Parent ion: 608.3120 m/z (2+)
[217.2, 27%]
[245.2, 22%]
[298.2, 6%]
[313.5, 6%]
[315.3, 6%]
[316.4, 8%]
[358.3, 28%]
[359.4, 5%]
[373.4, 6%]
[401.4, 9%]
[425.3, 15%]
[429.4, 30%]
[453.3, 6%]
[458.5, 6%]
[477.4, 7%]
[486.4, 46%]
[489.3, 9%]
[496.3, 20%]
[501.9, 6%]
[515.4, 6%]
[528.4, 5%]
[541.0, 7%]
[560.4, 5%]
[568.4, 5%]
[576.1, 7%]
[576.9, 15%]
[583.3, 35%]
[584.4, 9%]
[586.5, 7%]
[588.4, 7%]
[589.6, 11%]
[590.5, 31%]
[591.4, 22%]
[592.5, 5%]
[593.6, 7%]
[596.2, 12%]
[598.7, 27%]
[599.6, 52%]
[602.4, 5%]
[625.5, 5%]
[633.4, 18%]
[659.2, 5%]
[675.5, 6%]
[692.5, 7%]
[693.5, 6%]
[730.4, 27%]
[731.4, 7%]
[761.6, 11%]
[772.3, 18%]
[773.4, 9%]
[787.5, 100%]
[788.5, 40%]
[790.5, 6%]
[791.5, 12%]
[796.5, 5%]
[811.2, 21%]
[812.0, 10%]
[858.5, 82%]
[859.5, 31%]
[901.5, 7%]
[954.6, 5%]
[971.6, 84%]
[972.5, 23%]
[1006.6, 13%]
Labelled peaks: y3 +YSR 425.3, y4 +A 496.3, y5 +S 583.3, y6 +F 730.4, y7 +G 787.5, y8 +A 858.5, y9 +I 971.6, b2 +MI 245.2, b3 +I 358.3, b4 +A 429.4, b5 +G 486.4, b6 +F 633.4, b8 +SA 791.5, a2 217.2, a4 401.4, a7 692.5, parent-H2O++ 599.6, b3 iso1 359.4, y5 iso1 584.4, y6 iso1 731.4, y7 iso1 788.5, y8 iso1 859.5, y9 iso1 972.5
Peptide: MIIAGFSAYSR
Estimated probability: 0.99
PTMs: none
Observed mass: 1214.609 Da
Order not shown by the fragments: M1-I2, Y9-R11

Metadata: For digestion, trypsin was used. Expect fragment mass errors of up to 0.5 m/z.